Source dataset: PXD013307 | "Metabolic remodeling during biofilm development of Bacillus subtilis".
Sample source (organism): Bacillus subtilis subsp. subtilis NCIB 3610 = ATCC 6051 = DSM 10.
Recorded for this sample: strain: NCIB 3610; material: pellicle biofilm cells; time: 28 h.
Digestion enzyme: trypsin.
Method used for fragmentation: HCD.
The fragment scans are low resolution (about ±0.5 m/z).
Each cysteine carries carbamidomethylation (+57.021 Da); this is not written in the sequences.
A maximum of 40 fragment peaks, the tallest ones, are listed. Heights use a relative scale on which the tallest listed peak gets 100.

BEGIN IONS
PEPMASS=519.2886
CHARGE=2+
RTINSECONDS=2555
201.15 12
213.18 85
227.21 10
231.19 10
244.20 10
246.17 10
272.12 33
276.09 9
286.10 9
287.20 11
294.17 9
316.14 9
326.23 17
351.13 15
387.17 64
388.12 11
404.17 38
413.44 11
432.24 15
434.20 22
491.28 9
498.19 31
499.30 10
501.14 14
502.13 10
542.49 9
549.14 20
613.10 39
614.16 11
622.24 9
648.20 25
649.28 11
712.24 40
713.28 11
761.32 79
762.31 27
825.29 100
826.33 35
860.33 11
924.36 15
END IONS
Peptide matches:
  IVLVDFGM[Oxidation]K, probability 0.99
PTMs: oxidation on M8 | Precursor error: -0.1 ppm | Share of listed intensity explained: 47% | Backbone bonds with an ion: 7 of 8 | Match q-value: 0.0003 | Protein match: Carbamoyl phosphate synthase pyrimidine-specific small chain (pyrAA, P25993) | Location: 172-180 | Taxon: Bacillus subtilis | Measured neutral mass: 1036.563 Da
Explained peaks: 213.18: b2 | 276.09: y2-H2O | 294.17: y2 | 326.23: b3 | 351.13: y3 | 413.44: y7^2 | 498.19: y4 | 499.30: y4 M+1 | 613.10: y5 | 614.16: y5 M+1 | 712.24: y6 | 713.28: y6 M+1 | 825.29: y7 | 826.33: y7 M+1 | 924.36: y8